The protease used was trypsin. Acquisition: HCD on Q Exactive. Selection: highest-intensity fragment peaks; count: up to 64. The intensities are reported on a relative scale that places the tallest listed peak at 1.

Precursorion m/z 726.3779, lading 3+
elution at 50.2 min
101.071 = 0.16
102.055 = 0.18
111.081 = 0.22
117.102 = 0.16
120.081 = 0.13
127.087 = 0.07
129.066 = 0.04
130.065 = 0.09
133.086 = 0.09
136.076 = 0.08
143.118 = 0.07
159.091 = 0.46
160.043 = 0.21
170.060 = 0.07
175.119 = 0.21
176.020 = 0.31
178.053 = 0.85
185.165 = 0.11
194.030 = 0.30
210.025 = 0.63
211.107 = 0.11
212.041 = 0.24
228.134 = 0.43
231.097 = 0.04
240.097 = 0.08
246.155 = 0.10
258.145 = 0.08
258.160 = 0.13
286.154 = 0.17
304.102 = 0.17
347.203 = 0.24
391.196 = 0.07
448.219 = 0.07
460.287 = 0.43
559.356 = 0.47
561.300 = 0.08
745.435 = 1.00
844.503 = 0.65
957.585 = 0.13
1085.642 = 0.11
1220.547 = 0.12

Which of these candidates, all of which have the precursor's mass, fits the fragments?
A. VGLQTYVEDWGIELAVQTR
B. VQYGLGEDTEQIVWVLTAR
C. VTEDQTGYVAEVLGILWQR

B: VQYGLGEDTEQIVWVLTAR. The matched b and y ions number 1 for A, 14 for B and 1 for C.

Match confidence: high, 99%
Fragment ions: 175.119 y1 | 246.155 y2 | 347.203 y3 | 460.287 y4 | 559.356 y5 | 745.435 y6 | 844.503 y7 | 957.585 y8 | 1085.642 y9 | 228.134 b2 | 391.196 b3 | 448.219 b4 | 561.300 b5 | 1220.547 b11 | 211.107 b2-17 | 231.097 internal TE | 258.160 internal VW-28 | 286.154 internal VW | 101.071 Imm-Q | 102.055 Imm-E | 136.076 Imm-Y | 159.091 Imm-W